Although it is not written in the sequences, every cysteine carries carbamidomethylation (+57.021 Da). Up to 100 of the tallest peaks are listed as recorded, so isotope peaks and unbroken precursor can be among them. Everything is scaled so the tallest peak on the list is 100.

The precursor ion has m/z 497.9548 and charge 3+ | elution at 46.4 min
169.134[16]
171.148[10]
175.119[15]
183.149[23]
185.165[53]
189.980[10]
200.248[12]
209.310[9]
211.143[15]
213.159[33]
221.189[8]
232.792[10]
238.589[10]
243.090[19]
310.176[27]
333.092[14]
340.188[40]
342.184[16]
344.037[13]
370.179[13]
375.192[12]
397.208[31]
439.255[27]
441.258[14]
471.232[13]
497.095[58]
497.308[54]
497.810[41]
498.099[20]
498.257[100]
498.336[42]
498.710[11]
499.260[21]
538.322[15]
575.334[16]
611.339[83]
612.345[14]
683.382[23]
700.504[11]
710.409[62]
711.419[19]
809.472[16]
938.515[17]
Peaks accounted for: 310.18 y2 +YK, 397.21 y3 +S, 611.34 y5 +LT, 710.41 y6 +V, 809.47 y7 +V, 938.52 y8 +E, 213.16 b2 +VI, 683.38 b6, 185.17 a2, 183.15 PL-CO internal, 211.14 PL internal, 340.19 PLE internal, 342.18 IMP internal, 439.26 PLEV internal, 538.32 PLEVV internal, 612.35 y5 isotope
First choice: VIMPLEVVLTSYK
Conf.: 0.99
Could also be: none found
Molecular formula: C70H118N14O19S | Monoisotopic mass: 1490.8418 Da | Precursor mass error: +0.5 ppm | Bond coverage: 7 of 12 | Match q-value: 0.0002 | Stretches of unproven order: V1-I2, M3-L5, L9-T10, Y12-K13

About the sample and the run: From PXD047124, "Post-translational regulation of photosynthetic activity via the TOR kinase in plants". Organism of origin: Nicotiana benthamiana. Conditions of this sample: material: leaf. Peptides were produced with trypsin as the protease. Instrument: Q Exactive (fragmentation by HCD).